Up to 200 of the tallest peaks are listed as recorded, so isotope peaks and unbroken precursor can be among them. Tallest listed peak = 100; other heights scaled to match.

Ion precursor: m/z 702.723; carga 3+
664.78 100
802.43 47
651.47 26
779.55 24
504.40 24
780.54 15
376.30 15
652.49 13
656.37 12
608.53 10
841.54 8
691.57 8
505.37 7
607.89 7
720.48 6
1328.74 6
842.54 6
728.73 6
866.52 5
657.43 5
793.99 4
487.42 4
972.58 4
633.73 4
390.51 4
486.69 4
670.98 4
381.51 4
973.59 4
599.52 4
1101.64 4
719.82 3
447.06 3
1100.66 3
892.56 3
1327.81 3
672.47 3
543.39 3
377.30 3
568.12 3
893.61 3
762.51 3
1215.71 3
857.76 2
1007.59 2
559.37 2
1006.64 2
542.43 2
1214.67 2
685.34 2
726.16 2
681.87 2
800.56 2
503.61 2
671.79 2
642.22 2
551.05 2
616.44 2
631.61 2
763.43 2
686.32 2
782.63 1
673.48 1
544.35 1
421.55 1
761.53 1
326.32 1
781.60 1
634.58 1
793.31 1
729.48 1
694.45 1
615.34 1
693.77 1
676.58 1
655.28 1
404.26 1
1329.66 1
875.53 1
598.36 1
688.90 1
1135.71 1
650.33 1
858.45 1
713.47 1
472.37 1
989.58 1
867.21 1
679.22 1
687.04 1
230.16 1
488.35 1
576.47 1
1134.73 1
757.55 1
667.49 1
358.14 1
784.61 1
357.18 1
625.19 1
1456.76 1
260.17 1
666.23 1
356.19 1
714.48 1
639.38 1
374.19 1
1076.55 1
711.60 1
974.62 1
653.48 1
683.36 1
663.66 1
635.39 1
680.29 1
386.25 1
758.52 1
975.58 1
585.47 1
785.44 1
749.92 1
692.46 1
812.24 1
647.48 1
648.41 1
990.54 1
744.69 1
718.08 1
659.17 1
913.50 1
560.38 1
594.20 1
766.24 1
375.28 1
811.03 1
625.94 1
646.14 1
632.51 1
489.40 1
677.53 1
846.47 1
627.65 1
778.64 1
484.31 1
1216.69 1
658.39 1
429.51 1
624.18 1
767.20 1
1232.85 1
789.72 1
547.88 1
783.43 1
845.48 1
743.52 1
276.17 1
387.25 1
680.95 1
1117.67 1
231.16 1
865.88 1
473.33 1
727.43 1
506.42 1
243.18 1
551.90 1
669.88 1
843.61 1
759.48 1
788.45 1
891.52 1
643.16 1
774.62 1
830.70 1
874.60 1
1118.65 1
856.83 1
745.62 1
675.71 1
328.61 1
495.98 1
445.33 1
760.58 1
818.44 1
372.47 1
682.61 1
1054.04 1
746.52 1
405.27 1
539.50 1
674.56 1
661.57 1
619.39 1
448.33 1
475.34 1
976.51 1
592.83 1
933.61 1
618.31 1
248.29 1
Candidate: [TMT6plex]-QNALGQMQNIQFQK[TMT6plex] (99%)
Formula: C86[13C]8H154N24[15N]2O26S
Backbone bonds with an ion: 10 of 13
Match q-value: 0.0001
Taxon: Homo sapiens
Observed mass: 2105.147 Da
Order not fixed by the main ion series: Q1-A3, G5-Q6
Peak labels:
- 376.30: y1
- 504.40: y2
- 651.47: y3
- 779.55: y4
- 390.51: y4++
- 892.56: y5
- 447.06: y5++
- 1006.64: y6
- 568.12: y7++
- 543.39: b3
- 656.37: b4
- 841.54: b6
- 972.58: b7
- 1100.66: b8
- 1214.67: b9
- 607.89: b9++
- 1327.81: b10
- 664.78: b10++
- 762.51: y4-NH3
- 377.30: y1 isotope
- 505.37: y2 isotope
- 544.35: b3 isotope
- 652.49: y3 isotope
- 657.43: b4 isotope
- 763.43: y4-NH3 isotope
- 780.54: y4 isotope

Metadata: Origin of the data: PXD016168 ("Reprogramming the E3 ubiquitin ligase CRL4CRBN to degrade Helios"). Sample: Homo sapiens. Conditions of this sample: run type: fraction series; strain: Jurkat; material: cells; health: T-cell acute lymphoblastic leukemia cell line; time: 4 hours; tmt channels: vehicle (DMSO) x3, ALV1 1 µM, ALV2 1 µM; fraction: 10. Peptides were produced with trypsin as the protease. Peptides were fragmented with CID and the spectra were recorded on Orbitrap Fusion Lumos. Fragment m/z values are accurate only to about 0.5.